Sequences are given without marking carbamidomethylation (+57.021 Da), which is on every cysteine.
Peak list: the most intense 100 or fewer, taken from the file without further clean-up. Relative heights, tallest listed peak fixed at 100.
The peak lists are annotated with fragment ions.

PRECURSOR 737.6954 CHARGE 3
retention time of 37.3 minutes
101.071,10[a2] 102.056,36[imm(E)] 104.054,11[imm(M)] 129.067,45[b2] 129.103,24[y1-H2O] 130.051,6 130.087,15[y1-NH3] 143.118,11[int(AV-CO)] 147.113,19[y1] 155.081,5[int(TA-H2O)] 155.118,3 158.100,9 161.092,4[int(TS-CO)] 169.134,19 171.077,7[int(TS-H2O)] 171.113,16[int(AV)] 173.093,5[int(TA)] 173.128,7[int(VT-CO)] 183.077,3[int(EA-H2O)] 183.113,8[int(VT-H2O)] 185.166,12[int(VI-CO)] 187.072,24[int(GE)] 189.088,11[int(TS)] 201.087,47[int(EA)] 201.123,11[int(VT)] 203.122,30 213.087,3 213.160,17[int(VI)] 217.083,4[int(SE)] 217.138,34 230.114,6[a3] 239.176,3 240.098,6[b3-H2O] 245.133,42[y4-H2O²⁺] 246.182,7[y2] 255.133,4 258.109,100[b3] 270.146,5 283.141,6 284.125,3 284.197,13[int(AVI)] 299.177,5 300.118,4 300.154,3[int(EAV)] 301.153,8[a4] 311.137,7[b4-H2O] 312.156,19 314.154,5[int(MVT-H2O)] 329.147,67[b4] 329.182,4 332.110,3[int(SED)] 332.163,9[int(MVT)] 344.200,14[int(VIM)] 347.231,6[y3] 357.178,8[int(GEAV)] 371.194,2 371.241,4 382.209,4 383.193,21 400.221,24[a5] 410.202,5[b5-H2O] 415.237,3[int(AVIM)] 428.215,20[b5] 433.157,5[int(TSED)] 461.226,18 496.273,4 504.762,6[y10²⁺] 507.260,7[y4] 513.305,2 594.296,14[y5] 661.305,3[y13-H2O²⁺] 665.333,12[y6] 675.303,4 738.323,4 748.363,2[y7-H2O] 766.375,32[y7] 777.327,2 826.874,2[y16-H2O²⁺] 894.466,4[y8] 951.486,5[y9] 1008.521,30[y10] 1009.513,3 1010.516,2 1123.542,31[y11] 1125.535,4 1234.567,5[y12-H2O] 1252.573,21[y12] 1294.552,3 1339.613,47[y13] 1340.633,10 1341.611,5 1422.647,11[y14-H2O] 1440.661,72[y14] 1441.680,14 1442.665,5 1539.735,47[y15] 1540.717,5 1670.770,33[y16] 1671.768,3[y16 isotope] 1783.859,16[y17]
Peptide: AGEAVIMVTSEDGGKTASCTVK
Estimated probability: 0.99
Mods: only the fixed ones; Cleavages seen: 20 of 21; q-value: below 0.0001; Observed mass: 2210.064 Da

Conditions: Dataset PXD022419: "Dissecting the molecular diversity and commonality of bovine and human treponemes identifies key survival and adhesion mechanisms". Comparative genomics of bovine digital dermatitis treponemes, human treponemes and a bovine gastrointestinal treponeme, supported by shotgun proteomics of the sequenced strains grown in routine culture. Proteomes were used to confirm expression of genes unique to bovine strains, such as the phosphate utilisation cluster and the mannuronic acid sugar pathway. Digestion was done with trypsin. For these measurements the instrument was Q Exactive.